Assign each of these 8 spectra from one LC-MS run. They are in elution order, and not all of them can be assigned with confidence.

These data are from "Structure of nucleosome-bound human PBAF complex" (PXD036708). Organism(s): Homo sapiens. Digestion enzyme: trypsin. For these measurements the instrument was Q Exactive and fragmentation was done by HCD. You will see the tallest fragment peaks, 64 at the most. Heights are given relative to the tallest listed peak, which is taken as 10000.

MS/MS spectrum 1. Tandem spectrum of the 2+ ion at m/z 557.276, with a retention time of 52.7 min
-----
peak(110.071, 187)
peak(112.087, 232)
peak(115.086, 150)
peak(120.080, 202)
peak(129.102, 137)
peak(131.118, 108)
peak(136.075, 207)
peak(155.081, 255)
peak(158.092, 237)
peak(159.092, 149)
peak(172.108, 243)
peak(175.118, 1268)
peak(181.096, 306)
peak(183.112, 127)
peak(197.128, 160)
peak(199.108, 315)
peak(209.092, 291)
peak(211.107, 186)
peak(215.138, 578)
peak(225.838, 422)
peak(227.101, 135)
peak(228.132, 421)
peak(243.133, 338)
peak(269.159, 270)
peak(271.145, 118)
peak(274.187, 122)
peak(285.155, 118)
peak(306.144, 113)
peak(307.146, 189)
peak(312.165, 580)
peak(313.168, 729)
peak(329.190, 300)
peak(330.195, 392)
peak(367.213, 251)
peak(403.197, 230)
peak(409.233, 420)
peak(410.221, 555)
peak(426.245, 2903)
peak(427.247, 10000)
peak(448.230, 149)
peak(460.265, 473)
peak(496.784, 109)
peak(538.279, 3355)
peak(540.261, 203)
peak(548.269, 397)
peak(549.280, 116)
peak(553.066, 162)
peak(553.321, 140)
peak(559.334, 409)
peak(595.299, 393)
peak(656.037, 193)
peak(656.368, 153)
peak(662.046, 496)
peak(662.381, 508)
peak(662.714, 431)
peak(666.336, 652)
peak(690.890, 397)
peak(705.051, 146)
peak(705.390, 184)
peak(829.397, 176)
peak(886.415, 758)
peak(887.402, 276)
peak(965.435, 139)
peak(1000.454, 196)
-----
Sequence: LNGYAFC[+57.0215]IR
Match confidence: very high
Other possibilities: none found
Taxon: Homo sapiens; Neutral mass: 1112.537 Da
Interpreted peaks: 112.087 immonium R-NH3; 120.080 immonium F; 136.075 immonium Y; 158.092 y1-NH3; 175.118 y1; 211.107 b2-NH3; 228.132 b2; 285.155 b3; 448.230 y3; 548.269 parent-H2O^2; 595.299 y4; 666.336 y5; 829.397 y6; 886.415 y7; 1000.454 y8

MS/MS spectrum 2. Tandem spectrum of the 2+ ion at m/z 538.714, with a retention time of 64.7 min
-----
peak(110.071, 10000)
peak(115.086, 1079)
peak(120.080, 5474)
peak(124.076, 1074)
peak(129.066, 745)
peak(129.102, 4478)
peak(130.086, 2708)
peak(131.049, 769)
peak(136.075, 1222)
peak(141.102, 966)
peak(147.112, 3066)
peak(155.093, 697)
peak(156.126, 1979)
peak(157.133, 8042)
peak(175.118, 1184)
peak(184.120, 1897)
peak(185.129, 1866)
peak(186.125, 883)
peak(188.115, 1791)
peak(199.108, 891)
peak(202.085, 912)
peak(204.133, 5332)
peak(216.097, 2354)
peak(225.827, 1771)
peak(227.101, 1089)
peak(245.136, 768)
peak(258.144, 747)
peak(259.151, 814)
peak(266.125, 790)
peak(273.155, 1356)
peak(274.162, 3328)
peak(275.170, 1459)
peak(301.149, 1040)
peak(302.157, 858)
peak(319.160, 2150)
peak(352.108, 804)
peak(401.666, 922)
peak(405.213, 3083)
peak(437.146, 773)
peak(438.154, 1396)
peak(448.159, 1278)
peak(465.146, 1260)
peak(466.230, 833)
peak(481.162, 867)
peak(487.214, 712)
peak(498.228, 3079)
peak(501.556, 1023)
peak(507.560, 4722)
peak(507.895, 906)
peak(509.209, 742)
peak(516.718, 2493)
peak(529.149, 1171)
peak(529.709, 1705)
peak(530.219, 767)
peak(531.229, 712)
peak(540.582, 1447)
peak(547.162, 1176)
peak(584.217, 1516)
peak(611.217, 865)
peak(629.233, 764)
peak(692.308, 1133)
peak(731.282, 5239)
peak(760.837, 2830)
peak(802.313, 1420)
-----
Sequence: SHAC[+57.0215]EQC[+57.0215]GK
Match confidence: moderate
Other possibilities: none found
Neutral mass: 1075.413 Da
Interpreted peaks: 110.071 immonium H; 129.102 y1-H2O; 130.086 y1-NH3; 147.112 y1; 186.125 y2-H2O; 204.133 y2; 437.146 b7^2; 438.154 b4-H2O; 529.709 parent-H2O^2

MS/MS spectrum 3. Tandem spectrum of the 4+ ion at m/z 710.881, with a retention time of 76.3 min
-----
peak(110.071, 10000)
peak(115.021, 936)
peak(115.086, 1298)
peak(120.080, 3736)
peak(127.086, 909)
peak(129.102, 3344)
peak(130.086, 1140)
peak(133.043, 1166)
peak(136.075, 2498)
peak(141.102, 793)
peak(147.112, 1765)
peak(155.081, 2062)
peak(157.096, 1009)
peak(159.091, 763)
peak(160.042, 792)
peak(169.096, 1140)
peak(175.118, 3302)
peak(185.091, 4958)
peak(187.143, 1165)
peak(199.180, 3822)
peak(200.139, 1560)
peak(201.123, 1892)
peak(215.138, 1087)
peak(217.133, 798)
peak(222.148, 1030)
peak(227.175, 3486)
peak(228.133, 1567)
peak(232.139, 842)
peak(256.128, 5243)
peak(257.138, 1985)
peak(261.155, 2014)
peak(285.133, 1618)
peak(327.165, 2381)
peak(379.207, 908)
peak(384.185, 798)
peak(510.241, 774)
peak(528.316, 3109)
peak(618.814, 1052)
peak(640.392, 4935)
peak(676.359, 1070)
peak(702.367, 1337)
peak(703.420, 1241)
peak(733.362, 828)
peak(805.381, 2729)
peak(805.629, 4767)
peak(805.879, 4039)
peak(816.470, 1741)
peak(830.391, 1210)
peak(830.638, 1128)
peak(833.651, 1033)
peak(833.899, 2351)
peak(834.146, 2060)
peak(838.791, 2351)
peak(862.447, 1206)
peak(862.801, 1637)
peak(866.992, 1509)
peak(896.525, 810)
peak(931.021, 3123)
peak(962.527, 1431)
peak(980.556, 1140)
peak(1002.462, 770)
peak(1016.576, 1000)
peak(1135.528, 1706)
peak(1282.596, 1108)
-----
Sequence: [+42.0106]-AAAAGGGGPGTAVGATGSGIAAAAAGLAVYRRK
Match confidence: high
Other possibilities: none found
Taxon: Homo sapiens; Neutral mass: 2839.495 Da
Interpreted peaks: 129.102 y1-H2O; 130.086 y1-NH3; 136.075 immonium Y; 147.112 y1; 157.096 a2; 185.091 b2; 228.133 a3; 256.128 b3; 327.165 b4; 384.185 b5; 816.470 y17^2; 838.791 y29^3; 866.992 y18^2; 931.021 y20^2; 980.556 y21^2

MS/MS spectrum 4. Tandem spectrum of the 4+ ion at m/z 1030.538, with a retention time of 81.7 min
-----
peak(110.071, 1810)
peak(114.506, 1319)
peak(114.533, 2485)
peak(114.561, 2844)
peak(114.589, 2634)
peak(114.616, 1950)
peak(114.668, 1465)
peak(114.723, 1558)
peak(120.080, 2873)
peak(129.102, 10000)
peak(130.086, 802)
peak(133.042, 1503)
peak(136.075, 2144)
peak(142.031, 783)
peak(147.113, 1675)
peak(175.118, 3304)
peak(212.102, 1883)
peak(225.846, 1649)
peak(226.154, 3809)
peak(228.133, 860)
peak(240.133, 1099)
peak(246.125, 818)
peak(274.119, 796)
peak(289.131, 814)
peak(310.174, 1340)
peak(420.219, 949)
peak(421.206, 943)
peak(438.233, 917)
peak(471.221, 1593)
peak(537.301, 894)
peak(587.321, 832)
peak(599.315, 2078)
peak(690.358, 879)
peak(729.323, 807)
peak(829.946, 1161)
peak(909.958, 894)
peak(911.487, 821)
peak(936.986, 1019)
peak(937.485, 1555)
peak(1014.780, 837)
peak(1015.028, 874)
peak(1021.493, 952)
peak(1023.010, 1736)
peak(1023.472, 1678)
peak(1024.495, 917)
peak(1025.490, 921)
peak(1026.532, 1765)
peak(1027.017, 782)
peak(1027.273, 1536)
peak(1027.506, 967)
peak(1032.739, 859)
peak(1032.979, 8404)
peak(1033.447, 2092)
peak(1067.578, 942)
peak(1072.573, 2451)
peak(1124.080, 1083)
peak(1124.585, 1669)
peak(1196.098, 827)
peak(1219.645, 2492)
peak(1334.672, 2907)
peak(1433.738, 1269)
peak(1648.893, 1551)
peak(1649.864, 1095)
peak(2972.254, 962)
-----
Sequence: KC[+57.0215]ILQM[+15.9949]TRPVVEGSLGSPPFEKPNIEQGVLNFVQYK
Match confidence: high
Other possibilities: none found
Taxon: Homo sapiens; Neutral mass: 4118.123 Da
Interpreted peaks: 120.080 immonium F; 129.102 y1-H2O; 130.086 y1-NH3; 133.042 immonium C(cam); 136.075 immonium Y; 147.113 y1; 289.131 b2; 310.174 y2; 420.219 y3-H2O; 421.206 y3-NH3; 438.233 y3; 537.301 y4; 911.487 y7; 936.986 b17^2; 937.485 b17^2 13C; 1027.017 y17^2; 1067.578 y9; 1124.080 y19^2; 1124.585 y19^2 13C; 1196.098 y21^2; 1648.893 y14

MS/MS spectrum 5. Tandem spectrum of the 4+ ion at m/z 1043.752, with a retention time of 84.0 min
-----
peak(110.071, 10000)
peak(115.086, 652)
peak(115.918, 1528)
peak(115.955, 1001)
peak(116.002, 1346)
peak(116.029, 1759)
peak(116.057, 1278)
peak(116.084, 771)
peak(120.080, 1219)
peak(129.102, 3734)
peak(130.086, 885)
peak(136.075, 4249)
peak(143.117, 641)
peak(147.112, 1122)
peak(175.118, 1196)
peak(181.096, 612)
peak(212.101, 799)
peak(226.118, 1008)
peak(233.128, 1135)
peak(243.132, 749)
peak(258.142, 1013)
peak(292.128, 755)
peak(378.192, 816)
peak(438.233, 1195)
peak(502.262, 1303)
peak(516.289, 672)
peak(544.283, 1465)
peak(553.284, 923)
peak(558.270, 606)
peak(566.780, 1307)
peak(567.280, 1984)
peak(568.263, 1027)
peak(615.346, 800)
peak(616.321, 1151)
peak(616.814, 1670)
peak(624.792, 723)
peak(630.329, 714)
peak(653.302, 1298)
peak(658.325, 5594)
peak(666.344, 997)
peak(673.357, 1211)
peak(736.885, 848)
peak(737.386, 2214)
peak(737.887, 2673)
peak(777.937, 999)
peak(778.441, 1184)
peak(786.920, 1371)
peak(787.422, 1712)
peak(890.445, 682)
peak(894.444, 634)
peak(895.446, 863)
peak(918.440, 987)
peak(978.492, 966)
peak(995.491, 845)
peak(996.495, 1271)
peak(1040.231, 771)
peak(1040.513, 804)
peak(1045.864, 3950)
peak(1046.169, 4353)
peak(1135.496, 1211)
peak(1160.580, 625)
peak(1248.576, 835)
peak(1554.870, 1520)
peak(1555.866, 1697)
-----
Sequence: RSGSGVNPYC[+57.0215]GLIEEAYGLDKIEFLQSHENQEIYQK
Match confidence: high
Other possibilities: none found
Taxon: Homo sapiens; Neutral mass: 4170.979 Da
Interpreted peaks: 110.071 immonium H; 120.080 immonium F; 129.102 y1-H2O; 130.086 y1-NH3; 136.075 immonium Y; 147.112 y1; 258.142 y2-NH3; 292.128 int AYG; 378.192 b8^2; 438.233 y3; 516.289 a6; 544.283 b6; 624.792 b12^2; 630.329 a7; 658.325 b7; 890.445 a9; 918.440 b9; 995.491 b27^3; 1135.496 b11; 1248.576 b12

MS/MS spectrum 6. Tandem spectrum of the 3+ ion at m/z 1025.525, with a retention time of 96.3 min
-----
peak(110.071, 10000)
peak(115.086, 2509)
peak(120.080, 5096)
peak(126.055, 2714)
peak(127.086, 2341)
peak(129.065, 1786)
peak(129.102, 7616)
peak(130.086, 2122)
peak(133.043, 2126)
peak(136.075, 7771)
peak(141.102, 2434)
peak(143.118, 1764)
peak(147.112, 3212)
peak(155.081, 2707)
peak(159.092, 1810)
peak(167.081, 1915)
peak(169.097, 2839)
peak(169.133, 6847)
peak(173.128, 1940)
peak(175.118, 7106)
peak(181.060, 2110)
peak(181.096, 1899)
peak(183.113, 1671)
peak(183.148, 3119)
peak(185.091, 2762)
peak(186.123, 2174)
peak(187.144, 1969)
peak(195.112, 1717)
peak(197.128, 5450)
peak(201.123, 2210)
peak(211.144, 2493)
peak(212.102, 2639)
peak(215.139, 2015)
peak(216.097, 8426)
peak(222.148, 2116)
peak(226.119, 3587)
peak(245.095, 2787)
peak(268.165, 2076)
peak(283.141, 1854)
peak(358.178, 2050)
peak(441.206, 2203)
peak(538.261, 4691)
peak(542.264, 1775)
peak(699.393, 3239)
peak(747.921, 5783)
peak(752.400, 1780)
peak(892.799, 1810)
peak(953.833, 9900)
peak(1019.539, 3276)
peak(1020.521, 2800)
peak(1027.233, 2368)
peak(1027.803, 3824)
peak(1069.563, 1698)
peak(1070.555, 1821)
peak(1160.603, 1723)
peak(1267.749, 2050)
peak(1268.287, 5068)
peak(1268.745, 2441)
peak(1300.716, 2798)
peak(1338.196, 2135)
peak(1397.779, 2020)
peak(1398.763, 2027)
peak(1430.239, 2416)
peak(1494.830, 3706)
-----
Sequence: SQPSPM[+15.9949]LPLPVAEGC[+57.0215]PPPALTEEMLLKR
Match confidence: high
Other possibilities: none found
Taxon: Homo sapiens; Neutral mass: 3073.553 Da
Interpreted peaks: 133.043 immonium C(cam); 175.118 y1; 216.097 b2; 699.393 y12^2; 747.921 y13^2; 953.833 y26^3; 1300.716 y11; 1338.196 y24^2; 1397.779 y12; 1430.239 y26^2; 1494.830 y13

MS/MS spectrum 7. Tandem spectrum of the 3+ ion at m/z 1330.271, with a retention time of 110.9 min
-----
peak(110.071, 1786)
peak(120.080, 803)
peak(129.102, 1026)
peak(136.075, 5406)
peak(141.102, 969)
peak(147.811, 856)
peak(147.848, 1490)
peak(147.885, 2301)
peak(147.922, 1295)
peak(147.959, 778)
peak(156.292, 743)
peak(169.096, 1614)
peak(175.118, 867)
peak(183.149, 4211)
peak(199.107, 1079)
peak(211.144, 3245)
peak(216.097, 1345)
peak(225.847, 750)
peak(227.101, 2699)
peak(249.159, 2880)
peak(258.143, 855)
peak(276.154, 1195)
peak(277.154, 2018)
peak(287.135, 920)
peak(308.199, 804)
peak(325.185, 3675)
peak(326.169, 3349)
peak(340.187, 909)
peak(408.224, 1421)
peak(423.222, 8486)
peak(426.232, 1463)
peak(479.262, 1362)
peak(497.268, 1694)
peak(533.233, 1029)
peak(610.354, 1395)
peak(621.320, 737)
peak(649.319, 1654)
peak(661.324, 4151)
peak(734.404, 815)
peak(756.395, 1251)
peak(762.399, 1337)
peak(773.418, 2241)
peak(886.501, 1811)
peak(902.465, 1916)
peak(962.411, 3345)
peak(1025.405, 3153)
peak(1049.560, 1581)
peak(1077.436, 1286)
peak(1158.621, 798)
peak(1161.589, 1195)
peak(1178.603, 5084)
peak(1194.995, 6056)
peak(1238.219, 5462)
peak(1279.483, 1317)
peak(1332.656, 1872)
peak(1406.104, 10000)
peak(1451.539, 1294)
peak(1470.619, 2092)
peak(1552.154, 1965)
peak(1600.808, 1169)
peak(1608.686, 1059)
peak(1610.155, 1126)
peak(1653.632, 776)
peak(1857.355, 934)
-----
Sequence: YLPLNTALYEPPLDPELPALDSDGDSDDGEDGRGDEK
Match confidence: high
Other possibilities: none found
Taxon: Homo sapiens; Neutral mass: 3987.791 Da
Interpreted peaks: 129.102 y1-H2O; 136.075 immonium Y; 141.102 int PA-CO; 169.096 int PA; 183.149 int LP-CO; 199.107 int EP-CO; 211.144 int LP; 216.097 int NT; 227.101 int EP; 249.159 a2; 258.143 y2-H2O; 276.154 y2; 277.154 b2; 287.135 int NTA; 325.185 int PLN; 326.169 int PLD; 340.187 int PEL; 423.222 int PPLD; 426.232 int PLNT; 497.268 int PLNTA; 610.354 int PLNTAL; 649.319 int PPLDPE; 661.324 y6; 756.395 b7-NH3; 773.418 b7; 886.501 b8; 962.411 y9; 1025.405 y20^2; 1049.560 b9; 1077.436 y10; 1161.589 b10-NH3; 1178.603 b10; 1194.995 y23^2; 1238.219 y35^3; 1279.483 y12; 1406.104 y27^2; 1451.539 y14; 1470.619 y28^2; 1552.154 y29^2; 1600.808 b14; 1608.686 y30^2

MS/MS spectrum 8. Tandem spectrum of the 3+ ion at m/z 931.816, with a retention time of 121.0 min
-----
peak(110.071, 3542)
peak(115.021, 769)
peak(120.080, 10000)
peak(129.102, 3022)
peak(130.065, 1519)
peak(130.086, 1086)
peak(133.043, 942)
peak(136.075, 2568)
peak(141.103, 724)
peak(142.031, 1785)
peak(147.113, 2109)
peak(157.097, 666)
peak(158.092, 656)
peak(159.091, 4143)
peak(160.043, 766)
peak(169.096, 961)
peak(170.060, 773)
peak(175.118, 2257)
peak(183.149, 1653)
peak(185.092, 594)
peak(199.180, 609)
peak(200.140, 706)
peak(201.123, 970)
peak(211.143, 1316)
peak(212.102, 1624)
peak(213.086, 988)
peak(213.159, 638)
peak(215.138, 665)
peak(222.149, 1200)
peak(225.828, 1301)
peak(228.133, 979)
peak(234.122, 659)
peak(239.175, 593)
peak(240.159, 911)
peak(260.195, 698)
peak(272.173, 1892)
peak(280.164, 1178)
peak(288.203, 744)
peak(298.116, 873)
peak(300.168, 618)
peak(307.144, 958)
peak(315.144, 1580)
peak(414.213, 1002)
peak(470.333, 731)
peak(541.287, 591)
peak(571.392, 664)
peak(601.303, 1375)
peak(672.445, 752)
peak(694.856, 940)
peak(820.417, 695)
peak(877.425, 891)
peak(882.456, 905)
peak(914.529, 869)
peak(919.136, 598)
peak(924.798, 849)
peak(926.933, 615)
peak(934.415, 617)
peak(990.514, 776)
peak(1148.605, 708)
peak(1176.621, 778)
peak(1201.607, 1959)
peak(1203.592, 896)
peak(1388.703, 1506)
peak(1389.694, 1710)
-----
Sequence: NKDFLLGVNFPLSFPNLC[+57.0215]SC[+57.0215]PLLK
Match confidence: high
Other possibilities: none found
Taxon: Homo sapiens; Neutral mass: 2792.426 Da
Interpreted peaks: 120.080 immonium F; 129.102 y1-H2O; 130.086 y1-NH3; 133.043 immonium C(cam); 147.113 y1; 260.195 y2; 470.333 y4; 601.303 y10^2; 877.425 y7; 990.514 y8; 1148.605 b10; 1201.607 y10